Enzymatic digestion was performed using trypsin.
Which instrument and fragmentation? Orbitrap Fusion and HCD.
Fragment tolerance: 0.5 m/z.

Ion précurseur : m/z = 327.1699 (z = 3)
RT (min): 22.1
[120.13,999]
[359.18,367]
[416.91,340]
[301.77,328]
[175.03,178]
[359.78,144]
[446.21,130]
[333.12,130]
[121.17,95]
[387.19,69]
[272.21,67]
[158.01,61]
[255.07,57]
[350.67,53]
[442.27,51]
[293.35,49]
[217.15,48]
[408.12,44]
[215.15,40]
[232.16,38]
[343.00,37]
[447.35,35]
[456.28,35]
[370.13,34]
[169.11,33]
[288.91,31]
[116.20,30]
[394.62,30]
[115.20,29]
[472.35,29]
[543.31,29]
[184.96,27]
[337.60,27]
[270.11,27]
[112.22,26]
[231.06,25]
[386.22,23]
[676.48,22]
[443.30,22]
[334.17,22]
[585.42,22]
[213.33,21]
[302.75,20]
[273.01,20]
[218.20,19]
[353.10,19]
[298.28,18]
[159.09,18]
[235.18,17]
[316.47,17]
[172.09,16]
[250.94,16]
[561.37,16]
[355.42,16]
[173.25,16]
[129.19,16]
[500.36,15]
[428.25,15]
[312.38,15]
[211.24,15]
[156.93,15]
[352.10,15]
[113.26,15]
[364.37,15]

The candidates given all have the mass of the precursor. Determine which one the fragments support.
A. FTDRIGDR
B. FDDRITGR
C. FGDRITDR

B. Compare the matched b and y ions: 4 for A, 8 for B and 2 for C.

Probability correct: 0.99
Labelled peaks: 120.13 immonium F, 175.03 y1, 232.16 y2, 301.77 y5^2, 333.12 y3, 359.18 y6^2, 416.91 y7^2, 446.21 y4, 447.35 y4+i